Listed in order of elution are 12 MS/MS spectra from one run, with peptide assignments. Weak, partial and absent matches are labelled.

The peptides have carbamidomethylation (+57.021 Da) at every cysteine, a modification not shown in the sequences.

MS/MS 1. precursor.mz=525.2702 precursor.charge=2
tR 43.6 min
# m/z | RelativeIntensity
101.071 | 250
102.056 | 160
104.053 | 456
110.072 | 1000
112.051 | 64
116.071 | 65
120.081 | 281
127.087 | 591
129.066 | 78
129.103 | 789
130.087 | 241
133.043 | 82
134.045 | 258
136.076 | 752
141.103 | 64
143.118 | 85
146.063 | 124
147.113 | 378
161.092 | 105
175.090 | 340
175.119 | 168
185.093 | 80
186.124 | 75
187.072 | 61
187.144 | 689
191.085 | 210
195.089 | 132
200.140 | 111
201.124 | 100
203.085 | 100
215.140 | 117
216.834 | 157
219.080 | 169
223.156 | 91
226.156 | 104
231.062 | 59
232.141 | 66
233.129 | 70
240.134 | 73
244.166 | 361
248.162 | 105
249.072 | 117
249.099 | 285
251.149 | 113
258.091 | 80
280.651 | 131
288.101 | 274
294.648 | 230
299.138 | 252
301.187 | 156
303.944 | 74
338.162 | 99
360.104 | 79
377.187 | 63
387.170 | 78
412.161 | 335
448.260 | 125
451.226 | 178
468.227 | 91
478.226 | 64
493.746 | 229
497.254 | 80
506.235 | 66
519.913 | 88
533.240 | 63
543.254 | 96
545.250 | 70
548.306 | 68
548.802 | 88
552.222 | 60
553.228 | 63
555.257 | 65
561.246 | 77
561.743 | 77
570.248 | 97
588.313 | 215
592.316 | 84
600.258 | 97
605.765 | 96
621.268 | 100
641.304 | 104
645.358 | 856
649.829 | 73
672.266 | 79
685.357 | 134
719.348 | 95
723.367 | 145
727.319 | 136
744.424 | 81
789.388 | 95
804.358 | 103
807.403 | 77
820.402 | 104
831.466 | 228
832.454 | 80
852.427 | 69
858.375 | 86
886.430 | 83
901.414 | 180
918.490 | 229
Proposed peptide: MSSVPNSLSK (prob. 0.95)
Chemical formula: C43H76N12O16S
Backbone bonds with an ion: 6 of 9
Interpreted peaks: 104.053 imm(M), 129.103 y1-H2O, 130.087 y1-NH3, 147.113 y1, 191.085 a2, 219.080 b2, 288.101 b3-H2O, 387.170 b4-H2O, 548.306 y5, 645.358 y6, 744.424 y7, 831.466 y8, 918.490 y9

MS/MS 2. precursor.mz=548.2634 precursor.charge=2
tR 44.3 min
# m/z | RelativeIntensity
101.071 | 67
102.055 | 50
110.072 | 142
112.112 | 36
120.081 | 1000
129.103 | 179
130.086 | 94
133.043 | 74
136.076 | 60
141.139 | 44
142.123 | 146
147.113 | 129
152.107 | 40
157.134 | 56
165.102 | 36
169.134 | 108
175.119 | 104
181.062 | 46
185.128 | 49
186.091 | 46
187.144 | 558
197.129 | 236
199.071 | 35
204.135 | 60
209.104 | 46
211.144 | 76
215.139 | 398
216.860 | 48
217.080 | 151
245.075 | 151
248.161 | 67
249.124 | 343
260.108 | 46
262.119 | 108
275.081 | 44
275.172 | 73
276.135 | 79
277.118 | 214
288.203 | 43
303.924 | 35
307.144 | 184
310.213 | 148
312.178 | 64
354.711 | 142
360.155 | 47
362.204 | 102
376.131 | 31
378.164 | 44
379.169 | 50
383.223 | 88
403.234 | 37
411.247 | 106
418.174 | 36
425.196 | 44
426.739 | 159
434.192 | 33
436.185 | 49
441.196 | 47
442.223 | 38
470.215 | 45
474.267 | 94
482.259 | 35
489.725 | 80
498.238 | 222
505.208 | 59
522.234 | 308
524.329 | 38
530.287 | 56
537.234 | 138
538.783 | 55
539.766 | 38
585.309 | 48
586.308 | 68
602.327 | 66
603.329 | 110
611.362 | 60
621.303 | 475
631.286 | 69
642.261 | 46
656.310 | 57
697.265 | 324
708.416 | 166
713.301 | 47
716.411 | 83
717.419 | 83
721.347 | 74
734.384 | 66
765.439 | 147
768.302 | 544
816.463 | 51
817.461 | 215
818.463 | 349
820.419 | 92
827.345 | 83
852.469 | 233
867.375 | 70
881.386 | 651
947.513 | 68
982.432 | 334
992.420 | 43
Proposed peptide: unidentified

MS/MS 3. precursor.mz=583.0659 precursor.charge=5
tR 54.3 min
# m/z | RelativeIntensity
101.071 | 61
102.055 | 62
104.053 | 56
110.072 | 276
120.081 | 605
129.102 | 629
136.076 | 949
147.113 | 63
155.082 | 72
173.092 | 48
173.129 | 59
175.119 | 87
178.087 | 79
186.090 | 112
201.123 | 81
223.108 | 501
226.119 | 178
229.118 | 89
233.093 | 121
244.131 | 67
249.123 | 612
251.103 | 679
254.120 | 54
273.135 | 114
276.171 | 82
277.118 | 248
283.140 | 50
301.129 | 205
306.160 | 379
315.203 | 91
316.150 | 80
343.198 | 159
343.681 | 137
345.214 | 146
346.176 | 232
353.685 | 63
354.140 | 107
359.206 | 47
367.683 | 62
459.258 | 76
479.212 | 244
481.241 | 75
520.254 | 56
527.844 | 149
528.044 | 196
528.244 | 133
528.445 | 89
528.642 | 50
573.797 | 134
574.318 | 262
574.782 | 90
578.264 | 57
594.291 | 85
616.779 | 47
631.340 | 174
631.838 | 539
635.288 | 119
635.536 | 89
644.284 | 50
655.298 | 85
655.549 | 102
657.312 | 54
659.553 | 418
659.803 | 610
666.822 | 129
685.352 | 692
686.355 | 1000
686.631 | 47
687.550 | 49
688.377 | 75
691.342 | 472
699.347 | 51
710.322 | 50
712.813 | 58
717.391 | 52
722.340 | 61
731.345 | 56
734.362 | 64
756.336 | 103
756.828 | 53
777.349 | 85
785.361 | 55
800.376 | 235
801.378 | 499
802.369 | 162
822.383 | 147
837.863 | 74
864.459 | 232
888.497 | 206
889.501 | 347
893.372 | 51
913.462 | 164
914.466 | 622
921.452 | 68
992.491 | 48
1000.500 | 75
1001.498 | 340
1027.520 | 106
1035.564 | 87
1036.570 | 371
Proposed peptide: FEPGQSHAGVVQYSHNQMQEHVDMR (prob. 0.90)
Chemical formula: C123H183N39O40S2
Backbone bonds with an ion: 10 of 24
Interpreted peaks: 101.071 imm(Q), 102.055 imm(E), 104.053 imm(M), 110.072 imm(H), 120.081 imm(F), 136.076 imm(Y), 175.119 y1, 249.123 a2, 277.118 b2, 283.140 internal PGQ, 306.160 y2, 346.176 a3, 520.254 y4, 527.844 y23^5, 528.044 y23^5+i, 528.244 y23^5+2i, 528.445 y23^5+3i, 578.264 y9-H2O^2, 644.284 y10^2, 657.312 y5, 710.322 y18^3, 712.813 y11^2, 756.336 y12^2, 837.863 y13^2
Probably co-isolated: YSLDPENPTK, 2+, precursor 582.28. Ions: 147.113 y1, 251.103 b2, 345.214 y3, 459.258 y4, 479.212 b4, 685.352 y6, 800.376 y7, 913.462 y8, 1000.500 y9

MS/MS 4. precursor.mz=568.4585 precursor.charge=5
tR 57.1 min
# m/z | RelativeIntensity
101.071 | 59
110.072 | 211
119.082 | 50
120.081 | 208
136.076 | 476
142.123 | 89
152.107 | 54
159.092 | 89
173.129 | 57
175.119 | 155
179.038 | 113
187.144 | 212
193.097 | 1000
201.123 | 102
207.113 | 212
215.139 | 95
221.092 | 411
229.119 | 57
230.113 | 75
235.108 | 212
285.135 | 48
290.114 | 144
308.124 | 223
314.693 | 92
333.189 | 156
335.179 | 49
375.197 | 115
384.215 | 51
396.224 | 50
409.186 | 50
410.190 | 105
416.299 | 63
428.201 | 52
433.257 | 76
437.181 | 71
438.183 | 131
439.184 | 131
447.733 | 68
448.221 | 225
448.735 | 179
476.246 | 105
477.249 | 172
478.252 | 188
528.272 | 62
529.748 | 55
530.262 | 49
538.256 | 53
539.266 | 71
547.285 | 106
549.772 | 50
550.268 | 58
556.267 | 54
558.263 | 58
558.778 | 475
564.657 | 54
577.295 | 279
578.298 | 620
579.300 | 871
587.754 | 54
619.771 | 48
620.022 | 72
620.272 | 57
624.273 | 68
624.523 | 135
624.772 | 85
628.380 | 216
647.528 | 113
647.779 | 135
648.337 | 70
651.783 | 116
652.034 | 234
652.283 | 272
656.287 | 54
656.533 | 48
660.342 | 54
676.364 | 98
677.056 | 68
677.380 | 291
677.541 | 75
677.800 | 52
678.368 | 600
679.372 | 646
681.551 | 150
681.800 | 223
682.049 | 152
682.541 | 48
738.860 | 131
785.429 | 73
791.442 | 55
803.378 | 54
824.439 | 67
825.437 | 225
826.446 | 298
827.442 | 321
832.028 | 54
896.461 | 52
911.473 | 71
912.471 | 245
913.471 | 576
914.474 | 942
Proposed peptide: unidentified
A peptide near this m/z would explain some peaks: RLYPPSAEYPDLRK, 3+, precursor 568.98. Ions: 416.299 y3, 433.257 b3, 628.380 y5, 785.429 b7, 791.442 y6, 914.474 b8

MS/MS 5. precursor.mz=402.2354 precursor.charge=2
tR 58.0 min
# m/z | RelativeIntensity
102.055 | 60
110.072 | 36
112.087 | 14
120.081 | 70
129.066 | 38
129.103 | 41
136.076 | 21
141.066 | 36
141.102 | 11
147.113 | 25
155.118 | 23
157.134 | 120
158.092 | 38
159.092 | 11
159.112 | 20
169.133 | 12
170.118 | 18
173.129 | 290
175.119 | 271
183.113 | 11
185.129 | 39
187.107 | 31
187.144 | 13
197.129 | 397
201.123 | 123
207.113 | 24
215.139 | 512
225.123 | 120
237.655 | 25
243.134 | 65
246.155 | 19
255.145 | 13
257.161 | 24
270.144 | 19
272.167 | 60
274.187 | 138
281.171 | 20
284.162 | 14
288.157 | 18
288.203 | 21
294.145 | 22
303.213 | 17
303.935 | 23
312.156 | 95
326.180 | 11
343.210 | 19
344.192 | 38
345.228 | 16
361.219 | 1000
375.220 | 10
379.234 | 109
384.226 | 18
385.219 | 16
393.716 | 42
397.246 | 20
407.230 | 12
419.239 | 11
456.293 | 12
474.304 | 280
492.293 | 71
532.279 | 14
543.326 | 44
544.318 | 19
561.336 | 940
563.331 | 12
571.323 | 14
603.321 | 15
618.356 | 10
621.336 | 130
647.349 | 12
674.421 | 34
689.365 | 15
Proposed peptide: ELSLSVR (prob. 0.95)
Chemical formula: C34H62N10O12
Backbone bonds with an ion: 6 of 6
Interpreted peaks: 102.055 a1, 112.087 imm(R-NH3), 158.092 y1-NH3, 159.112 internal SV-CO, 173.129 internal LS-CO, 175.119 y1, 183.113 internal LS-H2O, 187.107 internal SV, 201.123 internal LS, 215.139 a2, 225.123 b2-H2O, 237.655 y4^2, 243.134 b2, 257.161 y2-NH3, 270.144 internal SLS-H2O, 272.167 y5-H2O^2, 274.187 y2, 281.171 y5^2, 288.157 internal SLS, 312.156 b3-H2O, 343.210 y3-H2O, 344.192 y3-NH3, 361.219 y3, 456.293 y4-H2O, 474.304 y4, 543.326 y5-H2O, 561.336 y5, 674.421 y6

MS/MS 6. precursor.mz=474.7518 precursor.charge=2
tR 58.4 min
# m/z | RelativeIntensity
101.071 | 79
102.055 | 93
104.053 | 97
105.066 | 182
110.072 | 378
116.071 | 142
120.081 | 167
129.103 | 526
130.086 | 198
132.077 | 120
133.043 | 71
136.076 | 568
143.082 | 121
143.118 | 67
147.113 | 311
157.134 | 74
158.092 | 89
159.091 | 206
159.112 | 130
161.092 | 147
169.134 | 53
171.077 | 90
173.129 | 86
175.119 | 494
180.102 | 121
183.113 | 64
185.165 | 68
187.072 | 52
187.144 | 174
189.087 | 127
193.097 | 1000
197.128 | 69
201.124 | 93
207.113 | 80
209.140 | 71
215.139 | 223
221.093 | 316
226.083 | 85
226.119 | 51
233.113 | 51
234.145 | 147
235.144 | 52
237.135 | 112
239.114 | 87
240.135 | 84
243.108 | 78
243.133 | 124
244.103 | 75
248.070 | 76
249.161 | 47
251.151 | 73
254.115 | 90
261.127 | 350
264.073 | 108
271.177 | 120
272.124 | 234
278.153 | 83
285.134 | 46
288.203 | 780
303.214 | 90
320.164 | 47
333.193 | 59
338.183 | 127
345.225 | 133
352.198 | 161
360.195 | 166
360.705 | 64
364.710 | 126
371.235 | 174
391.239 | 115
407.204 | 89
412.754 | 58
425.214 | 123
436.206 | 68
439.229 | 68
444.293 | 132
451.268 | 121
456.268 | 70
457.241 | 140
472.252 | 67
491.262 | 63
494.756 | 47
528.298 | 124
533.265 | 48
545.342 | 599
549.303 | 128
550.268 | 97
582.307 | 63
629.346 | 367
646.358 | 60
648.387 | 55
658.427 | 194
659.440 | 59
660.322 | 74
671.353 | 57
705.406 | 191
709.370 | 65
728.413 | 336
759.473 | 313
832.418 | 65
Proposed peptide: (-17.03)-QKAFSAWK (prob. 0.30); alternatively TIRENGMK (prob. 0.25); alternatively anything else (prob. 0.45)
The evidence is split between these peptides.
Interpreted peaks under the best match: 101.071 imm(Q), 120.081 imm(F), 129.103 y1-H2O, 130.086 y1-NH3, 147.113 y1, 159.091 imm(W), 240.135 b2, 333.193 y2, 491.262 y4, 709.370 y6
Probably co-isolated: STTITVGLR, 2+, precursor 474.28. Ions: 175.119 y1, 189.087 b2, 288.203 y2, 345.225 y3, 444.293 y4, 545.342 y5, 658.427 y6, 759.473 y7

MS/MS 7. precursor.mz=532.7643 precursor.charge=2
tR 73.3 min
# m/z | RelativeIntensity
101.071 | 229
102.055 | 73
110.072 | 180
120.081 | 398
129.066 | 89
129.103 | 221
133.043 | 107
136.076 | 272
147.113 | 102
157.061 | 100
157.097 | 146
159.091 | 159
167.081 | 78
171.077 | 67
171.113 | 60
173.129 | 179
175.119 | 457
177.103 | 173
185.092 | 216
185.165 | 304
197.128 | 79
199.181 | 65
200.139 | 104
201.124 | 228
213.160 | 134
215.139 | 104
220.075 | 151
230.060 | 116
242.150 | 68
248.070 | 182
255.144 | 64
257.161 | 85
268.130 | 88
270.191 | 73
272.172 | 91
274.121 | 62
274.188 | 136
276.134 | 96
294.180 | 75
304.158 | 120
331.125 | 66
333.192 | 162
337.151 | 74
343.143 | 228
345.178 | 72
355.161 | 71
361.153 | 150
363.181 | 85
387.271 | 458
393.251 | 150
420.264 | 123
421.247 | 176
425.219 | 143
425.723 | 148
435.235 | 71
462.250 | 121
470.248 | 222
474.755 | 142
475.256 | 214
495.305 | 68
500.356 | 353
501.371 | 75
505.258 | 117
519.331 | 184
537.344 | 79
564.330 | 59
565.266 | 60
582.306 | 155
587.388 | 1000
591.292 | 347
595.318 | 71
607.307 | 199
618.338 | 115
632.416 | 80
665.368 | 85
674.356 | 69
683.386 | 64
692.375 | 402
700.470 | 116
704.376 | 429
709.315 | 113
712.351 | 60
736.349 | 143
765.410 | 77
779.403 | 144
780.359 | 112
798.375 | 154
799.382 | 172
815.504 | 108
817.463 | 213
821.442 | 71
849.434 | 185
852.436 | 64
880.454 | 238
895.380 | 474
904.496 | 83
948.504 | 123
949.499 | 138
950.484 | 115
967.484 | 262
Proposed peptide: DPSFLMGAAR (prob. 0.75); alternatively anything else (prob. 0.25)
Interpreted peaks: 120.081 imm(F), 175.119 y1, 185.092 a2, 475.256 y9^2, 505.258 y5, 618.338 y6, 765.410 y7, 852.436 y8, 949.499 y9
Probably co-isolated: QPLVVLQGNNIVLEHHASR, 4+, precursor 531.80. Ions: 333.192 y3, 470.248 y4, 537.344 b5, 607.307 y5, 736.349 y6, 849.434 y7, 948.504 y8

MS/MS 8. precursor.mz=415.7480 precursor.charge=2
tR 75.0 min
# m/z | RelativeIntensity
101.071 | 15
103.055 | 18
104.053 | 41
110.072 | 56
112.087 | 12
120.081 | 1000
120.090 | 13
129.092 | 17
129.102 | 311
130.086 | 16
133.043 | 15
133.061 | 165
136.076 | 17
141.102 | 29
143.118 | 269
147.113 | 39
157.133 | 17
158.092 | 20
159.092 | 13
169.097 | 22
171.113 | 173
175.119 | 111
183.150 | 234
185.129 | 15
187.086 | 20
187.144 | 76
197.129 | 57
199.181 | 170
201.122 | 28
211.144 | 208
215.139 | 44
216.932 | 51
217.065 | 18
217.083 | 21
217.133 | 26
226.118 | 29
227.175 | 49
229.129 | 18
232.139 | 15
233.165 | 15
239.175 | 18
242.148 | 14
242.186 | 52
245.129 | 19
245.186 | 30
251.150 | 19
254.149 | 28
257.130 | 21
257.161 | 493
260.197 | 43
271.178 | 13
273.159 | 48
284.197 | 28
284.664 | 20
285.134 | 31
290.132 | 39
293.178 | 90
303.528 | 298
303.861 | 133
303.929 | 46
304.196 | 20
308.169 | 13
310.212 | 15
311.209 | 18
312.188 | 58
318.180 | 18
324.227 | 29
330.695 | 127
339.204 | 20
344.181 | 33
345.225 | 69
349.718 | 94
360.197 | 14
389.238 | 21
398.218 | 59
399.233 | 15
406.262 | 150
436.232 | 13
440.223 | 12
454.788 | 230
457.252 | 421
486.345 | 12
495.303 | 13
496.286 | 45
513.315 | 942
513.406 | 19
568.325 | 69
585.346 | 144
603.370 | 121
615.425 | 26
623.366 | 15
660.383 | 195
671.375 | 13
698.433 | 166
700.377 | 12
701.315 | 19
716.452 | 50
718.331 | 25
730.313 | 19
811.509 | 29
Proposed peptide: unidentified

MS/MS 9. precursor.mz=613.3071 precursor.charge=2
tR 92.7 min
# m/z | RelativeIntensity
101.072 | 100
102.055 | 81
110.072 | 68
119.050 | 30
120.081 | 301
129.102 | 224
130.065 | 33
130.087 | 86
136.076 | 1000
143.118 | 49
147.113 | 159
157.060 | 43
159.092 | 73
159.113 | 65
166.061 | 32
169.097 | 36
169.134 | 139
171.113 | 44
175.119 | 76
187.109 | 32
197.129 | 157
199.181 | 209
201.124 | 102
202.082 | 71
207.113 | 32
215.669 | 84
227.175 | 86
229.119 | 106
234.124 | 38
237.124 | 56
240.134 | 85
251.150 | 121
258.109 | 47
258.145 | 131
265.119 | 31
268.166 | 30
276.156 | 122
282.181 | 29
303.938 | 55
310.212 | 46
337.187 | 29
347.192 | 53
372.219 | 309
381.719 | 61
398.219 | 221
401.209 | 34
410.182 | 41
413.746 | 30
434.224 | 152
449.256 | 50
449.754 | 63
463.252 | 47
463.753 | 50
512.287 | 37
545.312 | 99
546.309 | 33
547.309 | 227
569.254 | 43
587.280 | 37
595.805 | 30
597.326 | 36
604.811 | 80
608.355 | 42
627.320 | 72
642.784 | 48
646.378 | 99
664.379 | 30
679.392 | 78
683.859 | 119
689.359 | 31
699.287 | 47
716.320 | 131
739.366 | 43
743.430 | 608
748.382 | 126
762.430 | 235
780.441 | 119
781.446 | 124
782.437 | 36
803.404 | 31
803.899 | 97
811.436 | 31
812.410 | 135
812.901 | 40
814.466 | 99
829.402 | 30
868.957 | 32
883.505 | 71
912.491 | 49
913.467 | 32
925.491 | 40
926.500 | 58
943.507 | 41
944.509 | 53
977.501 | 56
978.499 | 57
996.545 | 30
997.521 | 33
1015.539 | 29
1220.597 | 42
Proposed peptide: SENYGKISAEK (prob. 0.75); alternatively TM(+15.99)DVSKLSAEK selected as M+1 (prob. 0.05); alternatively anything else (prob. 0.20)
The evidence is split between these peptides.
Interpreted peaks under the best match: 102.055 imm(E), 129.102 y1-H2O, 130.087 y1-NH3, 136.076 imm(Y), 147.113 y1, 258.145 y2-H2O, 276.156 y2, 347.192 y3, 434.224 y4, 547.309 y5

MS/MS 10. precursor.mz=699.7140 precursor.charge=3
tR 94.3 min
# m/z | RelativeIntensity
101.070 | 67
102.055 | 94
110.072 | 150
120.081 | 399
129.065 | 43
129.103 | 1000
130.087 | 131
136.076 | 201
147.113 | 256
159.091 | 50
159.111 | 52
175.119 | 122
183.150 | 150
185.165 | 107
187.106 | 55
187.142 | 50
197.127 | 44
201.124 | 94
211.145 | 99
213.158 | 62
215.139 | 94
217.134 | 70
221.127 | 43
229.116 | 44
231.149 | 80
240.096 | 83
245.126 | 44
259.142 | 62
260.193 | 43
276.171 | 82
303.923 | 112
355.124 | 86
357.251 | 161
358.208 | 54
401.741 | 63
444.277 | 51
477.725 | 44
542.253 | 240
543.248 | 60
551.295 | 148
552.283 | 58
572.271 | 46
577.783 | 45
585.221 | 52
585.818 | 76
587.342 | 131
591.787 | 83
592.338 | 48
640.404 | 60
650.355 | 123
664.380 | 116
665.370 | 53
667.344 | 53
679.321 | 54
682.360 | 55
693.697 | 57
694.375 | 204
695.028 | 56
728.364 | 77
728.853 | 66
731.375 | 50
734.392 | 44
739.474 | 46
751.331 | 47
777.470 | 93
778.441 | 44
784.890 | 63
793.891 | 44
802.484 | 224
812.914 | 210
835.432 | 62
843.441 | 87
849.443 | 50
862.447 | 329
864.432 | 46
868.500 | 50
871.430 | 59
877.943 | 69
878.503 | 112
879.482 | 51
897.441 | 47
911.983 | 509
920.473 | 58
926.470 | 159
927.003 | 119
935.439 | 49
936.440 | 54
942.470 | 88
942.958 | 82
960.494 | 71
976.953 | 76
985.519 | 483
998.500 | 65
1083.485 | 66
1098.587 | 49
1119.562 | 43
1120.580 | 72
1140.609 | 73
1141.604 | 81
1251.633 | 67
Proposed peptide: FAVHHFSQEVLPIFLNAK (prob. 0.65); alternatively anything else (prob. 0.35)
Interpreted peaks: 101.070 imm(Q), 102.055 imm(E), 110.072 imm(H), 120.081 imm(F), 129.103 y1-H2O, 130.087 y1-NH3, 147.113 y1, 201.124 y2-NH3, 401.741 y7^2, 477.725 b8^2, 542.253 b9^2, 591.787 b10^2, 592.338 y5, 693.697 p-H2O^3, 802.484 y7, 936.440 b8-H2O, 1083.485 b9

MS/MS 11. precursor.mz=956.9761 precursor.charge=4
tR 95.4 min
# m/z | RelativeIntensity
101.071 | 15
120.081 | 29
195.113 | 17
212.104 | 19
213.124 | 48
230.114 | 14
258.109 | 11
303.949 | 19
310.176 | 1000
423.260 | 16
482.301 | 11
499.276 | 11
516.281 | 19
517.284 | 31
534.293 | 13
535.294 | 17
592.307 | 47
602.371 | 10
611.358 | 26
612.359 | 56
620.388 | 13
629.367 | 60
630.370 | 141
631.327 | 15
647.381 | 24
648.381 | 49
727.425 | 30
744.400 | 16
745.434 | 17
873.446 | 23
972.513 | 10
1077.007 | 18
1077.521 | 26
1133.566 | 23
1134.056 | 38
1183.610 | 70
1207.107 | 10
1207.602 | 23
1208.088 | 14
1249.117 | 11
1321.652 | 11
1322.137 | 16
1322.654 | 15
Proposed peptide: AGSTALYWACHGGHKDIVEVLFTQPNVELNQQNK (prob. 0.90)
Chemical formula: C169H258N48O52S
Backbone bonds with an ion: 9 of 33
Interpreted peaks: 101.071 a2, 120.081 imm(F), 195.113 y3^2, 592.307 y10^2, 631.327 y5, 744.400 y6, 873.446 y7, 972.513 y8, 1077.007 b20^2, 1133.566 b21^2, 1183.610 y10, 1207.107 b22^2, 1207.602 b22^2+i, 1249.117 b23-NH3^2, 1321.652 b24^2

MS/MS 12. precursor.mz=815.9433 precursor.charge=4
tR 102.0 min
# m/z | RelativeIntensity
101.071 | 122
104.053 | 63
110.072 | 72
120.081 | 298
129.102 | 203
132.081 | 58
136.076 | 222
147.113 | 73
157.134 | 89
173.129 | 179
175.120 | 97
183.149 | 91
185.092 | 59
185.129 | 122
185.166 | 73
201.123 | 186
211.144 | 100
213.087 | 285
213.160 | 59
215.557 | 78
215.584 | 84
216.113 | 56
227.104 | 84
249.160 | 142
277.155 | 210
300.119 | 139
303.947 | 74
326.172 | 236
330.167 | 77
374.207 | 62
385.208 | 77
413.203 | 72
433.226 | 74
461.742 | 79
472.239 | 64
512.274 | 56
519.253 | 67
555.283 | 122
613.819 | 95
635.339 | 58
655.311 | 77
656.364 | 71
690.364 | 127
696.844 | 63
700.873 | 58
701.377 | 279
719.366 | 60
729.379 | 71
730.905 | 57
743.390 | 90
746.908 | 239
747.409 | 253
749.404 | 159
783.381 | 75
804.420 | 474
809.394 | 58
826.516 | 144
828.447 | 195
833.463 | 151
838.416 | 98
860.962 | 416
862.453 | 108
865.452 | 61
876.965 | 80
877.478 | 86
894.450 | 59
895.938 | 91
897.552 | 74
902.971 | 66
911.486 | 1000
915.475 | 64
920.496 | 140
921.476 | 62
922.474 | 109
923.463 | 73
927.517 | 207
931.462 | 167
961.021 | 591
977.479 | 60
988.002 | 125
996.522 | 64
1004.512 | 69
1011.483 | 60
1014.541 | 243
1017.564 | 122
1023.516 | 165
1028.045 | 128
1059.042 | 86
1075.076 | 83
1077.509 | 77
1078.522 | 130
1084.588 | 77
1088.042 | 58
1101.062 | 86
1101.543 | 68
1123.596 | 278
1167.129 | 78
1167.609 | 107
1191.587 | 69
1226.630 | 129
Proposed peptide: no peptide assigned

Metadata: Sample source (organism): Mus musculus. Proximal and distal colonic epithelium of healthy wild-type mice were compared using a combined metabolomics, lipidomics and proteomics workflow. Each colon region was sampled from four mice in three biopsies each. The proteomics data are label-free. Sample conditions: genotype: wild type; health: healthy. The digest was prepared with trypsin. Tandem mass spectra were obtained on Q Exactive HF-X by means of HCD fragmentation.